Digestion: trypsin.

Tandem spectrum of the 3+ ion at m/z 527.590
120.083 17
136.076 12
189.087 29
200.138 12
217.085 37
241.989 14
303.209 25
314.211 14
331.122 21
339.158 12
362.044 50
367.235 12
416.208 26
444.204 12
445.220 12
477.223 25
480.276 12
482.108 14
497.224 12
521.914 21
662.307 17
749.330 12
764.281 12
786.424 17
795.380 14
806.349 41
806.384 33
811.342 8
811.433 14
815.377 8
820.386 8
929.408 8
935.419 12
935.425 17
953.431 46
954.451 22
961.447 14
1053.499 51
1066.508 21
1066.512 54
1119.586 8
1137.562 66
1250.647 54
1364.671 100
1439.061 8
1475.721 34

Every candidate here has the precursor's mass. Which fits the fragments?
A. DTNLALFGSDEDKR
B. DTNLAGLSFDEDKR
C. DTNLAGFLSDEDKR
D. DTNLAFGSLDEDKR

Which one? A, DTNLALFGSDEDKR.

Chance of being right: 0.99
Fragment annotation: 303.209 (y2), 662.307 (y5), 749.330 (y6), 806.349 (y7), 953.431 (y8), 477.223 (y8++), 1066.512 (y9), 1137.562 (y10), 1250.647 (y11), 1364.671 (y12), 217.085 (b2), 331.122 (b3), 444.204 (b4), 935.419 (y8-H2O), 497.224 (b5-H2O), 815.377 (b8-NH3), 189.087 (a2), 521.914 (precursor-NH3+++), 120.083 (Imm-F)